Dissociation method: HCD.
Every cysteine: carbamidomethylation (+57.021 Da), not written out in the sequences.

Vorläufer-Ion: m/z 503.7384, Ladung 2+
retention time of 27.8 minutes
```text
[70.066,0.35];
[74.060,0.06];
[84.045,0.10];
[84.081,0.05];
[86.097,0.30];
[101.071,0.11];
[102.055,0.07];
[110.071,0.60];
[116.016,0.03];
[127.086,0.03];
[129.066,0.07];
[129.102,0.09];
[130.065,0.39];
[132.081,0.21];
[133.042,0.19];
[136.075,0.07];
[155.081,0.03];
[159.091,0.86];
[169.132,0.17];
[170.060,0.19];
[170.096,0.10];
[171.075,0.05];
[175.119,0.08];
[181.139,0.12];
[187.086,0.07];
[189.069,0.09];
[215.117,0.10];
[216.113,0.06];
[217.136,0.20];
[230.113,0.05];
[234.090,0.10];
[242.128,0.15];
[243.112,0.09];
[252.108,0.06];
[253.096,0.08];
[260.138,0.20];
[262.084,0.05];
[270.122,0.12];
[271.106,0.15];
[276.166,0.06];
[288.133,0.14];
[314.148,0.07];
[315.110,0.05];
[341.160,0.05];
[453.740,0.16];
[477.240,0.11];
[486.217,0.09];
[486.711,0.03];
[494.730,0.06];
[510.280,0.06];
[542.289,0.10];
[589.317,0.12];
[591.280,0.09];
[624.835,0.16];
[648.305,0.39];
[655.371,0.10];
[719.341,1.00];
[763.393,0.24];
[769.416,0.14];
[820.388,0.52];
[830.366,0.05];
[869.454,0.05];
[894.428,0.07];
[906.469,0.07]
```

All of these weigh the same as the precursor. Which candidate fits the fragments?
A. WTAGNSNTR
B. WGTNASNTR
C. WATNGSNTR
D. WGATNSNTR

A, that is, WTAGNSNTR. b and y ions matched: 8 for A, 4 for B, 5 for C and 5 for D.

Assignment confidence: 0.99
What each peak is: 719.34 is y7, 159.09 is imm(W), 820.39 is y8, 648.31 is y6, 260.14 is a2, 288.13 is b2, 270.12 is b2-H2O, 477.24 is y4, 591.28 is y5, 175.12 is y1, 494.73 is p-H2O++, 276.17 is y2, 74.06 is imm(T), 341.16 is b3-H2O, 230.11 is int. TAG